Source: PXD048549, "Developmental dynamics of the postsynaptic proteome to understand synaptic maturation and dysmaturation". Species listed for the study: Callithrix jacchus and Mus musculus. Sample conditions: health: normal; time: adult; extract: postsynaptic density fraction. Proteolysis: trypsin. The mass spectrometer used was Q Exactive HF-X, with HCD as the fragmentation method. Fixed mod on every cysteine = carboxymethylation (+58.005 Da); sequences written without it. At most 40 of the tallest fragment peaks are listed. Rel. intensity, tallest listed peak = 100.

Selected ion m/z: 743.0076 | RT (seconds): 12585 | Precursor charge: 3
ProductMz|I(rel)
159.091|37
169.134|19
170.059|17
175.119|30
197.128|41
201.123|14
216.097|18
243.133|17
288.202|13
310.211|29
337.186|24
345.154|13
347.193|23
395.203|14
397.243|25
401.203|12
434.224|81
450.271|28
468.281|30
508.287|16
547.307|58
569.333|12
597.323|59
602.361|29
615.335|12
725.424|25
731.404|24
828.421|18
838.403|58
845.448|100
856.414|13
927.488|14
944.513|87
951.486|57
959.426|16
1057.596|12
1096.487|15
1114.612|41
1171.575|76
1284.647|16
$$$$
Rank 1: WGTIEVENTTHCEFAYLR
Probability correct: 0.90
Monoisotopic mass: 2226.0052 Da
Precursor mass error: -1.9 ppm
Matched intensity: 10%
Cleavages seen: 5 of 17
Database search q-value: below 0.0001
Fragment assignments: 159.091 Imm-W, 175.119 y1, 288.202 y2, 345.154 b3, 959.426 y7, 1096.487 y8
Probably mixed in: IGSHITGGDIYGIVNENSLIR (3+), giving 395.203 b4, 508.287 b5, 602.361 y5, 731.404 y6, 838.403 b9, 845.448 y7, 944.513 y8, 951.486 b10, 1057.596 y9, 1114.612 y10, 1171.575 b12, 1284.647 b13